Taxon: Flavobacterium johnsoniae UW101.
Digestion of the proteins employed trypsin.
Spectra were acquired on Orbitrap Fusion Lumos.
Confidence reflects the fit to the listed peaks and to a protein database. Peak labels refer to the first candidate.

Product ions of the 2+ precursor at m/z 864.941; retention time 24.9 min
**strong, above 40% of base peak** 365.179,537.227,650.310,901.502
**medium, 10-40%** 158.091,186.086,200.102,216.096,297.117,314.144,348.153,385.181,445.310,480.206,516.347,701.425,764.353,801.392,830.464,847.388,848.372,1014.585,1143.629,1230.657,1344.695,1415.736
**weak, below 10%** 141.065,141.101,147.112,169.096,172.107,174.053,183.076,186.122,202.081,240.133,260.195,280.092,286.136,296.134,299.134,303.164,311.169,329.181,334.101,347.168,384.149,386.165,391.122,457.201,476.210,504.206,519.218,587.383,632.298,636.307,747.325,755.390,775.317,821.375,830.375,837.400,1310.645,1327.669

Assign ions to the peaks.
147.112 y(1) +K
260.195 y(2) +L
445.310 y(3) +K[+57.0215]
516.347 y(4) +A
587.383 y(5) +A
701.425 y(6) +N
830.464 y(7) +E
901.502 y(8) +A
1014.585 y(9) +I
1143.629 y(10) +E
1230.657 y(11) +S
1344.695 y(12) +N
1415.736 y(13) +A
186.086 b(2) +NA
314.144 b(3) +Q
385.181 b(4) +A
1327.669 y(12)-17
296.134 b(3)-18
297.117 b(3)-17
158.091 a(2)
386.165 int. AENA

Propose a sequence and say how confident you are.
NAQANSEIAENAAK[+57.0215]LK
How sure: 0.90

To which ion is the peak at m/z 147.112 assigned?
At m/z 147.112 the ion is y(1), which denotes the last residue (K), charge 1+.

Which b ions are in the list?
b2, b3 and b4.